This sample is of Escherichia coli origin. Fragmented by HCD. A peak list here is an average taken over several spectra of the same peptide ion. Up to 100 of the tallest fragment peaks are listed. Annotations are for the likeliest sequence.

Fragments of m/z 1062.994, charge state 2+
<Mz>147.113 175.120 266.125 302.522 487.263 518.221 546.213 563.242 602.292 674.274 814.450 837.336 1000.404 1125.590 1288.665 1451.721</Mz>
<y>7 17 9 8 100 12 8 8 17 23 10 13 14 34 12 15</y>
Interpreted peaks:
ion	m/z
y1 +R	175.120
y5	487.263
y6 +N(+0.98)	602.292
y8 +IV	814.450
y11 +PVD	1125.590
y12 +Y	1288.665
y13 +Y	1451.721
b4	546.213
b5 +Q	674.274
b6 +Y	837.336
b7 +Y	1000.404
a4	518.221
int HQ	266.125
Putative IDs:
1. MNYHQYYPVDIVN(+0.98)GPGTR	90%
Modified residues: deamidation on N13
Elemental formula: C95H137N25O29S
Monoisotopic mass: 2123.9735 Da
Bonds covered: 8 of 17
Order taken from the database: M1-H4, P8-D10, I11-V12, G14-T17